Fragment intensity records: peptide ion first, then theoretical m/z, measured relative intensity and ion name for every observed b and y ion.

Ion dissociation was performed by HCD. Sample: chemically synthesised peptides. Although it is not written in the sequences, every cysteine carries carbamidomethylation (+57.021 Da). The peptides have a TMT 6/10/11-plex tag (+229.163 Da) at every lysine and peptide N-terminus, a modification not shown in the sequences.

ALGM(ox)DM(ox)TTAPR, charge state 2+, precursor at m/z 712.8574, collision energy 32
175.119; 291 y1
272.172; 326 y2
301.207; 1000 b1
343.209; 314 y3
414.291; 640 b2
444.257; 279 y4
471.313; 174 b3
545.304; 174 y5
618.348; 58 b4
692.340; 872 y6
733.375; 732 b5
807.367; 93 y7
880.411; 58 b6
981.458; 116 b7
1011.423; 174 y9
1082.506; 116 b8
1124.507; 186 y10
1153.543; 174 b9

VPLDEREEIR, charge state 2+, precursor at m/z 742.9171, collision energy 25
175.119; 230 y1
288.203; 1000 y2
329.239; 820 b1
416.220; 60 y6^2+
417.246; 120 y3
539.375; 40 b3
546.288; 40 y4
578.801; 440 y9^2+
654.402; 880 b4
655.861; 90 b9^2+
702.389; 210 y5
783.445; 130 b5
831.432; 840 y6
946.459; 40 y7
1068.589; 100 b7
1156.596; 820 y9
1197.631; 880 b8
1310.715; 160 b9

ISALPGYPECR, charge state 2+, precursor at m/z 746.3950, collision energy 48
175.119; 480 y1
335.150; 540 y2
343.254; 520 b1
430.286; 1000 b2
501.323; 950 b3
561.245; 220 y4
614.407; 470 b4
724.308; 30 y5
768.482; 140 b6
781.330; 50 y6
878.383; 220 y7
1149.536; 40 y10

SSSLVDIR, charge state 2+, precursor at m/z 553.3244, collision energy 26
175.119; 40 y1
288.203; 1000 y2
604.350; 20 b4
703.419; 20 b5
818.446; 980 b6
931.530; 20 b7

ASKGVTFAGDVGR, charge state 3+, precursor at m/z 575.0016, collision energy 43
175.119; 370 y1
232.140; 70 y2
301.207; 110 b1
331.209; 1000 y3
373.252; 40 b3^2+
388.239; 50 b2
401.763; 110 b4^2+
446.236; 20 y4
451.297; 120 b5^2+
501.821; 170 b6^2+
503.257; 30 y5
574.294; 40 y6
575.355; 160 b7^2+
610.874; 40 b8^2+
639.385; 40 b9^2+
696.898; 190 b10^2+
711.899; 20 y12^2+
721.363; 30 y7
774.943; 20 b12^2+
802.519; 10 b4
822.410; 40 y8
921.479; 10 y9
978.500; 30 y10

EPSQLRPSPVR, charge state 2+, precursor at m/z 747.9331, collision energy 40
175.119; 720 y1
274.187; 20 y2
359.213; 1000 b1
371.240; 90 y3
412.759; 20 y7^2+
456.266; 40 b2
458.272; 20 y4
470.774; 80 b6^2+
519.301; 20 b7^2+
543.298; 60 b3
555.325; 420 y5
562.817; 40 b8^2+
568.830; 810 y10^2+
611.343; 20 b9^2+
660.877; 100 b10^2+
671.356; 250 b4
711.426; 30 y6
784.440; 130 b5
824.510; 20 y7
940.541; 90 b6
1039.601; 20 y9
1136.653; 270 y10
1221.679; 20 b9

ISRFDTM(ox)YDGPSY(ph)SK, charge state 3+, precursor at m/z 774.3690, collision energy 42
293.697; 210 b3^2+
343.254; 270 b1
367.232; 30 b4^2+
376.276; 560 y1
397.188; 40 y4^2+
424.745; 1000 b5^2+
430.286; 130 b2
445.715; 180 y5^2+
463.308; 670 y2
474.225; 40 y6^2+
475.269; 140 b6^2+
586.387; 60 b3
687.832; 70 b9^2+
706.337; 230 y3
793.369; 240 y4
848.483; 180 b5
890.422; 130 y5
947.444; 370 y6
1062.471; 40 y7